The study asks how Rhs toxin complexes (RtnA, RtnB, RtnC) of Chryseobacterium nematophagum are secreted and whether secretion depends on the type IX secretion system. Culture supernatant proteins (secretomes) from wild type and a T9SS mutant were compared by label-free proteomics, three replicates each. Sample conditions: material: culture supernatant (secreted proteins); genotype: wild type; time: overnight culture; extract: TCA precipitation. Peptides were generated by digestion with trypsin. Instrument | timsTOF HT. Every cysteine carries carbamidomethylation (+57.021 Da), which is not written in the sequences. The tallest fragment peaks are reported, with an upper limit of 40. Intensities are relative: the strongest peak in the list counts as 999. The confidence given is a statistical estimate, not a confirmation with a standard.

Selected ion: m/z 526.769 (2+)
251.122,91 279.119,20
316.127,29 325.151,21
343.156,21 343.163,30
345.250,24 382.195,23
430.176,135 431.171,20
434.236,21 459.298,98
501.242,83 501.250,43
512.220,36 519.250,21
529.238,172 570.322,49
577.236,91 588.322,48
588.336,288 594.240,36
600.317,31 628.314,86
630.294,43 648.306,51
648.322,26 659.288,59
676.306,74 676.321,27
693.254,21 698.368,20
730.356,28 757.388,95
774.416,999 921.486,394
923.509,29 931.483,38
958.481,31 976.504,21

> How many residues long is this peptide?
Residues: 8.

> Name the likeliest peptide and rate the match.
- MFWENVVK, probability 0.99

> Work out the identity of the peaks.
345.250 [y3]; 459.298 [y4]; 588.336 [y5]; 774.416 [y6]; 921.486 [y7]; 279.119 [b2]; 594.240 [b4]; 570.322 [y5-18]; 757.388 [y6-17]; 251.122 [a2]; 316.127 [int WE]; 325.151 [int ENV-18]; 343.163 [int ENV]; 430.176 [int WEN]; 529.238 [int WENV]

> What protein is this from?
Uncharacterized protein (D1632_04400, A0A3M7LFU8), residues 452 to 459.

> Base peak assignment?
The ion at m/z 774.416 is y6, corresponding to the last 6 residues (WENVVK), charge 1+.